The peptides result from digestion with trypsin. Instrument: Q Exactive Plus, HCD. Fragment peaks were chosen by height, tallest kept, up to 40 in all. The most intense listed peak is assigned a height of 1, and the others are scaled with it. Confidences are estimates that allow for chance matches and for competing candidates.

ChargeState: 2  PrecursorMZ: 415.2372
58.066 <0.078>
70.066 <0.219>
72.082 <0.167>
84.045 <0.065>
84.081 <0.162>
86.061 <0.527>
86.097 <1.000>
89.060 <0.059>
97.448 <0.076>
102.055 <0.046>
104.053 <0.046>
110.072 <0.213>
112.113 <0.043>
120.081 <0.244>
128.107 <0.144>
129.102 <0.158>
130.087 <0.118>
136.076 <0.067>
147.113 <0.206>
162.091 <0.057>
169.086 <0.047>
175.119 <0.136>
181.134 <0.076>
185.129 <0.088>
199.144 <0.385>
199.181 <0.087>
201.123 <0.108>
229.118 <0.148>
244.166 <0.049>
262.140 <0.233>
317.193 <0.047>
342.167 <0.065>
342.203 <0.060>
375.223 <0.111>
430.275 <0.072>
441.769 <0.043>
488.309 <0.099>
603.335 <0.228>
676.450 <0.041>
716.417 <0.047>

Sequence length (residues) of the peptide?
7 residues in total.

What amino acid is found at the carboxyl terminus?
K = lysine.

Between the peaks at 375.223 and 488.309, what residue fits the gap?
The residue matching the gap of 113.086 is leucine or isoleucine (L/I), residue mass 113.084.

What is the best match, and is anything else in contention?
  (ac)-ALDLLDK (highly likely, 85%)

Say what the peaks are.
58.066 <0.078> ?
70.066 <0.219> ?
72.082 <0.167> ?
84.045 <0.065> ?
84.081 <0.162> K-NH3 immonium
86.061 <0.527> a1
86.097 <1.000> L/I immonium
89.060 <0.059> ?
97.448 <0.076> ?
102.055 <0.046> ?
104.053 <0.046> ?
110.072 <0.213> ?
112.113 <0.043> ?
120.081 <0.244> ?
128.107 <0.144> ?
129.102 <0.158> y1-H2O
130.087 <0.118> y1-NH3
136.076 <0.067> ?
147.113 <0.206> y1
162.091 <0.057> ?
169.086 <0.047> ?
175.119 <0.136> ?
181.134 <0.076> ?
185.129 <0.088> ?
199.144 <0.385> a2
199.181 <0.087> ?
201.123 <0.108> int LD-CO
229.118 <0.148> int LD
244.166 <0.049> ?
262.140 <0.233> y2
317.193 <0.047> ?
342.167 <0.065> b3
342.203 <0.060> int LDL
375.223 <0.111> y3
430.275 <0.072> ?
441.769 <0.043> ?
488.309 <0.099> y4
603.335 <0.228> y5
676.450 <0.041> ?
716.417 <0.047> y6

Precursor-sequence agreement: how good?
Calculation gives m/z 415.2369, hence an error of +0.7 ppm.